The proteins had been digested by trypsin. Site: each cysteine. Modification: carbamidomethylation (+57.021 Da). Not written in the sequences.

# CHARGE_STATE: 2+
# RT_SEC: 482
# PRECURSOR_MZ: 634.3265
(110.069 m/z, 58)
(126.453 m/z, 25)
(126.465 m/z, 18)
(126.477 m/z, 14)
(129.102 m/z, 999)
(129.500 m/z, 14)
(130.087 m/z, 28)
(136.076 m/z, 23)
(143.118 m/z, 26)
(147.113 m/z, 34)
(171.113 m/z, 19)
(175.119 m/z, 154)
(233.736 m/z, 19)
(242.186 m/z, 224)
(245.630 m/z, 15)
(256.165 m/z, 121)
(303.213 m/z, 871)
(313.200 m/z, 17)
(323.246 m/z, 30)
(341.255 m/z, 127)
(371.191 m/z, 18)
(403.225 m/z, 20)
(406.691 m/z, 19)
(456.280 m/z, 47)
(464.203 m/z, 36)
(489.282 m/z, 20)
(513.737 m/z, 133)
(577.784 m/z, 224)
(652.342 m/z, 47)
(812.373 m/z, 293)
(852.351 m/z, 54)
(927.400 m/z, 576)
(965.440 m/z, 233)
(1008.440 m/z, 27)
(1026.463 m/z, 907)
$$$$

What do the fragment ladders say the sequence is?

Taking the precursor at m/z 634.3265 with its charge of 2+, we get a neutral mass of 1266.638 Da.

The y ions, taken from the C-terminus, build up from water plus a proton (19.018):
y1 175.119: +156.101 = R
y2 303.213: +128.094 = K
y? 489.282: +186.069 = a gap that could be W, or A + D, or E + G
y? 652.342: +163.060 = Y
y? 812.373: +160.031 = C(+57.02)
y? 927.400: +115.027 = D
y? 1026.463: +99.063 = V
From: last y ion; to: whole peptide (MH+); difference: 241.18 = a gap that could be K + L/I

b-ion ladder, read starting at the N-terminus, from a single proton (1.007):
b2 242.186: +241.179 = a gap that could be K + L/I
b3 341.255: +99.069 = V
b4 456.280: +115.025 = D
b? 965.440: +509.160 = an unresolved gap
Spacing between the final b ion and MH+ minus water: 284.20 = a gap that could be K + R

That gives [241.179 Da]VDCY[186.069 Da]KR; these steps do not settle the rest.

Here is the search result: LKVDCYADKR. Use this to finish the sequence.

LK accounts for the 241.179 gap (calc. 241.179).
AD accounts for the 186.069 gap (calc. 186.064).
The whole peptide comes to 1266.639 Da, against 1266.638 measured.

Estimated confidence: almost certain
What each peak is: 1026.463 [y8], 303.213 [y2], 927.400 [y7], 812.373 [y6], 965.440 [b8], 242.186 [b2], 577.784 [y9^2+], 175.119 [y1], 513.737 [y8^2+], 341.255 [b3], 652.342 [y5], 456.280 [b4], 464.203 [y7^2+], 323.246 [b3-H2O], 136.076 [imm. Y], 489.282 [y4], 406.691 [y6^2+]